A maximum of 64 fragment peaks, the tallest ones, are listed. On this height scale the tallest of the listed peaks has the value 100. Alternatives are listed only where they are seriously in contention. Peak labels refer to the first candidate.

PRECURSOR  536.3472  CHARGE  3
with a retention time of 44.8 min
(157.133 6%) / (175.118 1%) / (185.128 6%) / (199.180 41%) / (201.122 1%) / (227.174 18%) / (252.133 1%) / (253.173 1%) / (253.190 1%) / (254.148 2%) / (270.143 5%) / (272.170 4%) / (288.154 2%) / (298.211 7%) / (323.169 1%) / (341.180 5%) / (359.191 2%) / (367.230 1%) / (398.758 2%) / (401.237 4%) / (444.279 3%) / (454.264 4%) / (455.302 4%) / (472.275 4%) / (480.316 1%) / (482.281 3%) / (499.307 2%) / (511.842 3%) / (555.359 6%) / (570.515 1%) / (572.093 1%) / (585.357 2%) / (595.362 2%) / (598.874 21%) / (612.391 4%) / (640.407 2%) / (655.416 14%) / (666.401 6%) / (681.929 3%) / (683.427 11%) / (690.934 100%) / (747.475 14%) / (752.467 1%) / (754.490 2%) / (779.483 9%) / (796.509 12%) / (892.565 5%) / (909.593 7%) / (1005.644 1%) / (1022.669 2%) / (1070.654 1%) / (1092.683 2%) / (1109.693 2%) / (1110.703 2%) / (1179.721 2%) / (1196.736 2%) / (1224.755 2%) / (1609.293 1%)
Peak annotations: {"157.13": "int(IA-CO)", "175.12": "y1", "185.13": "int(IA)", "199.18": "a2", "201.12": "int(LS)", "227.17": "b2", "270.14": "int(LSS-H2O)", "272.17": "y2", "288.15": "int(LSS)", "298.21": "b3", "359.19": "int(ALSS)", "398.76": "y7++", "401.24": "int(LSSL)", "455.30": "y8++", "480.32": "b5-H2O", "482.28": "y4-NH3", "499.31": "y4", "511.84": "y9++", "555.36": "y10++", "585.36": "b6", "595.36": "y5-NH3", "598.87": "y11++", "612.39": "y5", "655.42": "y12++", "666.40": "y6-NH3", "681.93": "y13-H2O++", "683.43": "y6", "690.93": "y13++", "747.48": "y14++", "779.48": "y7-NH3", "796.51": "y7", "892.57": "y8-NH3", "909.59": "y8", "1005.64": "y9-NH3", "1022.67": "y9", "1092.68": "y10-NH3", "1179.72": "y11-NH3", "1196.74": "y11"}
Sequence: IIALSSLIIALARPR - 0.99
Molecular formula: C74H135N21O18
Calculated monoisotopic mass: 1606.0294 Da
Precursor error: -6.0 ppm
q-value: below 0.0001
Protein's organism: Flavobacterium johnsoniae

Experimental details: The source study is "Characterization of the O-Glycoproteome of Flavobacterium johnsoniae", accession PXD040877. The sample was taken from Flavobacterium johnsoniae UW101. Conditions of this sample: strain: UW101; material: soluble fraction; extract: SDS-PAGE gel bands, trypsin digest. The proteins underwent trypsin digestion. Instrument = Orbitrap Fusion Lumos.